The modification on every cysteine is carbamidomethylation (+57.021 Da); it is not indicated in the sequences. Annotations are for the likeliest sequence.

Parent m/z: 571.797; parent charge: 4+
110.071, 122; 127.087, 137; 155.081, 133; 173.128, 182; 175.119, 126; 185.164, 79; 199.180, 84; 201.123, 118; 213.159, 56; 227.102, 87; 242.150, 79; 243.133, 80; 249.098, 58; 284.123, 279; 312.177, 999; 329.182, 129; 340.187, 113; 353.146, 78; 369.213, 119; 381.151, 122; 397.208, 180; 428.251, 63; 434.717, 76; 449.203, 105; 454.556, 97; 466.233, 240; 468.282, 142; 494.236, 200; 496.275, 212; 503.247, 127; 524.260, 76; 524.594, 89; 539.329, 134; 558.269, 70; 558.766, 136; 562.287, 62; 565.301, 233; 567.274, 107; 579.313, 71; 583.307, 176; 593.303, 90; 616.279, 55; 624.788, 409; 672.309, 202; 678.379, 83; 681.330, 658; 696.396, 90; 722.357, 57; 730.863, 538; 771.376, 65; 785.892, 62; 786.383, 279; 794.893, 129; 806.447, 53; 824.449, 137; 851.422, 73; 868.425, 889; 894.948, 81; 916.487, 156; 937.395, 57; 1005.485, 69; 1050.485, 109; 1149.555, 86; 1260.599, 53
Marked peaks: immonium H = 110.071, a2+ = 127.087, b2+ = 155.081, int. SL-CO = 173.128, y1+ = 175.119, int. LV-CO = 185.164, int. SL = 201.123, int. LV = 213.159, int. PE = 227.102, int. LQ = 242.150, int. EL = 243.133, b3+ = 284.123, y2+ = 312.177, int. SLQ = 329.182, int. PEL = 340.187, a4+ = 369.213, int. DQH = 381.151, b4+ = 397.208, int. VSLQ = 428.251, y8++ = 434.717, y12+++ = 454.556, a5+ = 468.282, y9-H2O++ = 494.236, b5+ = 496.275, y9++ = 503.247, y10-H2O++ = 558.269, y10-NH3++ = 558.766, b6-H2O+ = 565.301, y10++ = 567.274, b6+ = 583.307, y11-NH3++ = 616.279, y11++ = 624.788, y6+ = 672.309, b7-H2O+ = 678.379, y12++ = 681.330, b7+ = 696.396, y13-NH3++ = 722.357, y13++ = 730.863, y7+ = 771.376, y14-H2O++ = 785.892, y14-NH3++ = 786.383, y14++ = 794.893, b8+ = 824.449, y8+ = 868.425, y16++ = 894.948, y9+ = 1005.485
Peptide call: GPELVSLQVLDQHPVGTSDHR
Est. probability: 95%
PTMs: none
Elemental formula: C98H158N30O33
Calculated monoisotopic mass: 2283.1608 Da
From protein: MHC class I polypeptide-related sequence A (MICA, Q29983)
Protein positions: 340-360
Neutral mass: 2283.159 Da

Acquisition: The sample was taken from Homo sapiens. Dissociation method: HCD.